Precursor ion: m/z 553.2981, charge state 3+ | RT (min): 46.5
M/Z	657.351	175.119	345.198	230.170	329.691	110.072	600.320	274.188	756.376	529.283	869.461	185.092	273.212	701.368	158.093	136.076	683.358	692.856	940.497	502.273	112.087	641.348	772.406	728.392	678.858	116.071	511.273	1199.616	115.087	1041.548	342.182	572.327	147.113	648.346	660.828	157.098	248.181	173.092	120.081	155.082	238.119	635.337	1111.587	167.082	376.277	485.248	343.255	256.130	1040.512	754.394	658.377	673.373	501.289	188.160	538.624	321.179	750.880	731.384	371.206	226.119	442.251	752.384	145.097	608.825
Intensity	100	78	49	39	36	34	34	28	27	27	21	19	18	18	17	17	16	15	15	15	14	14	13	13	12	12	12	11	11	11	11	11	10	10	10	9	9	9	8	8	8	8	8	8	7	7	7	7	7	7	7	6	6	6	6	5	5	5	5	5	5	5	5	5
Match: [+229.1629]-DPSATALDRNNVR
Estimated probability: 0.99
PTMs: a TMT 6/10/11-plex tag on the N-terminus
Monoisotopic mass: 1656.8746 Da
Precursor mass error: -1.3 ppm
Matched intensity: 76%
Cleavages seen: 10 of 12
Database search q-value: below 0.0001
Protein match: GH08677p (nmd, Q9VL02)
Position in protein: 325-337
Observed mass: 1656.872 Da
Ions assigned:
657.351 → y12^2+
175.119 → y1
345.198 → b1
230.170 → intact tag
329.691 → y5^2+
600.320 → b4
274.188 → y2
756.376 → y6-NH3
529.283 → b3
869.461 → y7-NH3
185.092 → int(PS)
701.368 → b5
158.093 → y1-NH3
683.358 → b5-H2O
692.856 → b11^2+
940.497 → y8-NH3
502.273 → y4
112.087 → R-NH3 immonium
641.348 → y5-NH3
772.406 → b6
511.273 → b3-H2O
1199.616 → y11-NH3
1041.548 → y9-NH3
572.327 → a4
648.346 → y12-H2O^2+
157.098 → int(PS-CO)
173.092 → int(AT)
155.082 → int(AT-H2O)
238.119 → int(PSA-H2O)
167.082 → int(PS-H2O)
485.248 → y4-NH3
256.130 → int(PSA)
754.394 → b6-H2O
658.377 → y5
673.373 → a5
501.289 → a3
321.179 → y5-NH3^2+
371.206 → y3-NH3
442.251 → b2
145.097 → int(AT-CO)
608.825 → y11^2+

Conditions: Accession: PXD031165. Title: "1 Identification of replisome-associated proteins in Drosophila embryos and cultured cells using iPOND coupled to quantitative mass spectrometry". Taxonomy: Drosophila melanogaster. The sample: extract: iPOND streptavidin pull-down of EdU-labelled nascent chromatin; multiplexed conditions: EdU pulse and thymidine chase replicates. Digestion enzyme: trypsin. How were the ions fragmented? By HCD.